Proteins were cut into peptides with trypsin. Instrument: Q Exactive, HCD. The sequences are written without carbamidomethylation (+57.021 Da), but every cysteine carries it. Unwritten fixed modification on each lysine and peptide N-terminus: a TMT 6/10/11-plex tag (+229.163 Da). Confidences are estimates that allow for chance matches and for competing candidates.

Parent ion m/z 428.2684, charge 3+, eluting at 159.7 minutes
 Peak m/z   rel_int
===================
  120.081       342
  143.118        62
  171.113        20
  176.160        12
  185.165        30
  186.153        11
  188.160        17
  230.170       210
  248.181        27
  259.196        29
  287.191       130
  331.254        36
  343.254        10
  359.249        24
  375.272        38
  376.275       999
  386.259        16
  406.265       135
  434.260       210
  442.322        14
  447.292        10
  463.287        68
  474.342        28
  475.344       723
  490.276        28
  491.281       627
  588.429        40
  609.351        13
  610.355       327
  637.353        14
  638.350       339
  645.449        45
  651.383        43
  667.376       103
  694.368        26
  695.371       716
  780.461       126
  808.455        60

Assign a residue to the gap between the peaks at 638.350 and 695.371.
The distance between the peaks is 57.021, which fits the residue mass of glycine (G), 57.021.

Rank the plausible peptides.
#1 GFGFGLVK [secure]

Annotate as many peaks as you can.
mz,ion
120.081,immonium F
143.118,int(GL-CO)
171.113,int(GL)
230.170,intact tag
259.196,a1
287.191,b1
359.249,y1-NH3
376.275,y1
406.265,a2
434.260,b2
463.287,a3
475.344,y2
491.281,b3
588.429,y3
610.355,a4
638.350,b4
645.449,y4
667.376,a5
695.371,b5
780.461,a6
808.455,b6

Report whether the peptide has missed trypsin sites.
There are none.

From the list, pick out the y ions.
y1, y2, y3 and y4.

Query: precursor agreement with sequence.
Calculation gives m/z 428.2690, hence an error of -1.3 ppm.

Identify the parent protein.
Non-selective voltage-gated ion channel VDAC2 (VDAC2, P45880), residues 32 to 39.